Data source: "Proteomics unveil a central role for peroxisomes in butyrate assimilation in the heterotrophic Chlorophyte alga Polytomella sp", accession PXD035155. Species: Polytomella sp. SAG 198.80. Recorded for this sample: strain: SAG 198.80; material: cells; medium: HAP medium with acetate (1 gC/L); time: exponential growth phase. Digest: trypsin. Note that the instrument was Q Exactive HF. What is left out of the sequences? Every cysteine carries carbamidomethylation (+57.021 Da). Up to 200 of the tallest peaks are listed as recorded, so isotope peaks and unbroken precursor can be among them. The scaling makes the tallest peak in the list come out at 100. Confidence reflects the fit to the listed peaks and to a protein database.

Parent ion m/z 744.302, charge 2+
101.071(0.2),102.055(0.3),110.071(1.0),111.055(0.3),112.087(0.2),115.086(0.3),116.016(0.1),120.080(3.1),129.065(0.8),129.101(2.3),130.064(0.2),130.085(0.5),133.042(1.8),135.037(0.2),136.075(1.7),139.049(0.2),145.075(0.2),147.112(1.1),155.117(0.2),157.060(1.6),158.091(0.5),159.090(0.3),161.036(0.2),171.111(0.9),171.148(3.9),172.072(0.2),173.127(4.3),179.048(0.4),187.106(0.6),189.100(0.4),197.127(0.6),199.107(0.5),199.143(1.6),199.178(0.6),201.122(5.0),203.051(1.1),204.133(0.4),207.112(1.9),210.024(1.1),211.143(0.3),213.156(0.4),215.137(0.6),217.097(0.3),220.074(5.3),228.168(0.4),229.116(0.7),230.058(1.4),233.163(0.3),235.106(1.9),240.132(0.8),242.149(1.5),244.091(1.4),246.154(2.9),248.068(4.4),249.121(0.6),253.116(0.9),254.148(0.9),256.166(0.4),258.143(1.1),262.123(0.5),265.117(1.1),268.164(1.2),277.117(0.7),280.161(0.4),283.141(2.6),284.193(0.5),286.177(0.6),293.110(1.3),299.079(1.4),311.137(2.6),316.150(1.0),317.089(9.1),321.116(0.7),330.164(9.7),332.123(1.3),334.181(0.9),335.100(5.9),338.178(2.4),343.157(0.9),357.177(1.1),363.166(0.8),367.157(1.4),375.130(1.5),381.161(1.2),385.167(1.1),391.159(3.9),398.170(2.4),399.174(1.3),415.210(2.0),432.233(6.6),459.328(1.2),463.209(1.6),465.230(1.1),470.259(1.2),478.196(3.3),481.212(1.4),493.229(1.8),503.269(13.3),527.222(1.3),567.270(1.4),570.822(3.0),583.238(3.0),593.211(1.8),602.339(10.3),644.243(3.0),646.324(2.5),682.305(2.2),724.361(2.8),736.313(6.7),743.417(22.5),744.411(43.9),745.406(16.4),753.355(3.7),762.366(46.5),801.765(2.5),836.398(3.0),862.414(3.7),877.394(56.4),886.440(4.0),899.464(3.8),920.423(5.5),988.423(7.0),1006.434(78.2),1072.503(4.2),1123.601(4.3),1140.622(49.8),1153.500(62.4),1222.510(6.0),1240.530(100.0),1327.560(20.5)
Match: CSSFEDCVAWAR
P(correct): 99%
Not ruled out: none in contention
Calculated mass: 1486.5969 Da
Source protein: Ubiquitin-activating enzyme E1 C-terminal domain-containing protein (PPAR00522_LOCUS579, A0A7S0Y9F7)
Position in protein: 203-214
Residues whose order the peaks leave open: A11-R12
Ion assignments:
1240.530 y(10)
1006.434 y(8)
1153.500 y(9)
877.394 y(7)
762.366 y(6)
1327.560 y(11)
503.269 y(4)
602.339 y(5)
317.089 b(3)-H2O
988.423 y(8)-H2O
432.233 y(3)
335.100 b(3)
220.074 a(2)
248.068 b(2)
120.080 imm. F
246.154 y(2)
415.210 y(3)-NH3
235.106 internal SF
207.112 internal SF-CO
133.042 a(1)
375.130 internal DCV
230.058 b(2)-H2O
171.111 internal VA
277.117 internal FE
249.121 internal FE-CO
158.091 y(1)-NH3
102.055 imm. E
159.090 imm. W
217.097 internal SF-H2O
112.087 imm. R-NH3